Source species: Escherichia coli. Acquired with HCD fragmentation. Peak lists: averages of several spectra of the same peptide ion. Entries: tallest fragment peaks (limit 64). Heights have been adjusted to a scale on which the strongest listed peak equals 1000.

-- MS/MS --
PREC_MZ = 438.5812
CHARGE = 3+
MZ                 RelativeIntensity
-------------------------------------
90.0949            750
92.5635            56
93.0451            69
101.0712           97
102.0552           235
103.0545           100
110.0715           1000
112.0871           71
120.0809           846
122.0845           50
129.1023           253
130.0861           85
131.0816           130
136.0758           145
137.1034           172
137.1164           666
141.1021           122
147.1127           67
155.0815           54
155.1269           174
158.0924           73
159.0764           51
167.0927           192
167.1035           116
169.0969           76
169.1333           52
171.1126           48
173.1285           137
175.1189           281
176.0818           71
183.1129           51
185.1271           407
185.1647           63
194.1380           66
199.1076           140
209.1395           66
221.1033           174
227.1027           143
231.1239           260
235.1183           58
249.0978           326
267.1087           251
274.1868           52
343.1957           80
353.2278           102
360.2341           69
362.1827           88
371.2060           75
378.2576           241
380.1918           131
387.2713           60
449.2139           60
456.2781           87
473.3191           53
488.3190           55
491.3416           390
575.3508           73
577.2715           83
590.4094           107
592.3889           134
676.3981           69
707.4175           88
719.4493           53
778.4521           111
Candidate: EHLSQEVLGK(+8)R(+10)
Estimated probability: 99%
Mods: a heavy SILAC label on K10 and a heavy SILAC label on R11
Elemental formula: C43[13C]12H94N12[15N]6O18
Explained intensity: 34%
Backbone bonds with an ion: 7 of 10
Source protein: Transcriptional regulatory protein CpxR (cpxR, P0AE88)
Position in protein: 179-189
Organism: Escherichia coli
Identified fragments: 101.0712 Q immonium | 102.0552 a1 | 110.0715 H immonium | 185.1271 y1 | 249.0978 b2-H2O | 267.1087 b2 | 360.2341 y6++ | 362.1827 b3-H2O | 378.2576 y3 | 380.1918 b3 | 449.2139 b4-H2O | 491.3416 y4 | 577.2715 b5-H2O | 590.4094 y5 | 719.4493 y6